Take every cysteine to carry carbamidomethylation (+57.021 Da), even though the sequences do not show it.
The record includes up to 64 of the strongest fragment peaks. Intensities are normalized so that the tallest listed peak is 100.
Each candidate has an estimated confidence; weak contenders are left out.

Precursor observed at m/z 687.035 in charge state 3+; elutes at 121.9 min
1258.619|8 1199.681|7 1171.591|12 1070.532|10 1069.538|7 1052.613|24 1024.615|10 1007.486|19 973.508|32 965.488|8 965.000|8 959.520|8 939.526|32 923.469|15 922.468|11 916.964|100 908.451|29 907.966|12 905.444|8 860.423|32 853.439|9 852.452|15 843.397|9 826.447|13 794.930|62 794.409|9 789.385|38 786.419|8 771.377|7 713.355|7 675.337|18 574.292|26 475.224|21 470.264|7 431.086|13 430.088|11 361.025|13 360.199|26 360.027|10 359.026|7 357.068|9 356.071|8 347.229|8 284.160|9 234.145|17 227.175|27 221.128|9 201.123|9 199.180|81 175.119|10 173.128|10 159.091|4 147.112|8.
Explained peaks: {"175.119": "y1", "360.199": "y3", "475.224": "y4", "574.292": "y5", "675.337": "y6", "789.385": "y7", "860.423": "y8", "1007.486": "y9", "794.930": "y14^2+", "852.452": "y15^2+", "916.964": "y16^2+", "973.508": "y17^2+", "227.175": "b2", "939.526": "b8", "470.264": "b8^2+", "1052.613": "b9", "1199.681": "b10", "771.377": "y7-H2O", "843.397": "y8-NH3", "786.419": "y14-NH3^2+", "907.966": "y16-H2O^2+", "908.451": "y16-NH3^2+", "965.000": "y17-NH3^2+", "199.180": "a2", "1024.615": "a9", "173.128": "internal TV-CO", "201.123": "internal TV"}
Putative peptide: IIEDLRAQIFANTVDNAR
Estimated confidence: 0.99
Formula: C89H147N27O29 | Theoretical neutral mass: 2058.0858 Da | From protein: Keratin, type I cytoskeletal 18 (KRT18, P05783) | Position in protein: 132-149 | Organism: Homo sapiens | Stretches of unproven order: L5-Q8, N16-A17

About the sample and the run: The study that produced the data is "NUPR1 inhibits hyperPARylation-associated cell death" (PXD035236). organism=Homo sapiens. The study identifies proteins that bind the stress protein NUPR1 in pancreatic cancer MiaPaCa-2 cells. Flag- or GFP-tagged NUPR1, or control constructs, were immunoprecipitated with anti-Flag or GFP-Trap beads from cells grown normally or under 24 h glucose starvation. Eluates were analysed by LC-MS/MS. Recorded for this sample: strain: MiaPaCa-2; material: cell lysate immunoprecipitate; genotype: Flag-NUPR1 overexpression; treatment: control (complete DMEM); time: 24 h; extract: anti-Flag immunoprecipitation. Digestion: trypsin. Fragmentation was carried out by HCD, with Q Exactive Plus as the instrument.